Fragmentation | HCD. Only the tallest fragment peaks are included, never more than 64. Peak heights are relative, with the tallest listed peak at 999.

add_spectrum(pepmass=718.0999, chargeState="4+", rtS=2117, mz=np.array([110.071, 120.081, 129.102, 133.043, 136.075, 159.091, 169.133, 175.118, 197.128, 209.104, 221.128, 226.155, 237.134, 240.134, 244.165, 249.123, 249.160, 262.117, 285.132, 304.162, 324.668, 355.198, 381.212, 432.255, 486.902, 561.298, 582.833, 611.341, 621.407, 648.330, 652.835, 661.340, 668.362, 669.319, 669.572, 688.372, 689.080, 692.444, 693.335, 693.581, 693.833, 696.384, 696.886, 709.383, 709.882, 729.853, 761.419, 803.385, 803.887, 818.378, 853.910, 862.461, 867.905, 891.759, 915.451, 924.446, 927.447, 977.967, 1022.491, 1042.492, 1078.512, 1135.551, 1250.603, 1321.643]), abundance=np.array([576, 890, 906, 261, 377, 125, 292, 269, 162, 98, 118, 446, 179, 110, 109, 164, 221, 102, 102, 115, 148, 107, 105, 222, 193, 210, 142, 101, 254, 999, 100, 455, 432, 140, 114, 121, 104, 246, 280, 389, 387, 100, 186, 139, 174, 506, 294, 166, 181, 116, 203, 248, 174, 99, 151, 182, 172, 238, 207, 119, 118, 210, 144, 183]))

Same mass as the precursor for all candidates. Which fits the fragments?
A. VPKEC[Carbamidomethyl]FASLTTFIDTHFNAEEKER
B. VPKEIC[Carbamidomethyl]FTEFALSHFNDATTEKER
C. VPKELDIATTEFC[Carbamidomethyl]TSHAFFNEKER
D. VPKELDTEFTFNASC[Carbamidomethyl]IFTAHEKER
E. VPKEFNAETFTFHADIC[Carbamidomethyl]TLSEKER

E

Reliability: 99%
Annotation:
ion	m/z
y1	175.118
y2	304.162
y3	432.255
y4	561.298
y5	648.330
y5 2+	324.668
y6	761.419
y6 2+	381.212
y7	862.461
y8	1022.491
y10	1250.603
y11	1321.643
y12 2+	729.853
y12 3+	486.902
y13 2+	803.385
y14 2+	853.910
y15 2+	927.447
y16 2+	977.967
y17 2+	1042.492
y22 3+	891.759
y23 4+	693.335
b2	197.128
b8	915.451
b15 2+	867.905
b16 2+	924.446
a2	169.133
internal HA	209.104
internal TF-CO	221.128
internal PK	226.155
internal TF	249.123
internal FN	262.117
internal FH	285.132
internal PKE	355.198
imm(H)	110.071
imm(F)	120.081
imm(C(cam))	133.043
y23 4+ M+1	693.581
y23 4+ M+2	693.833
y13 2+ M+1	803.887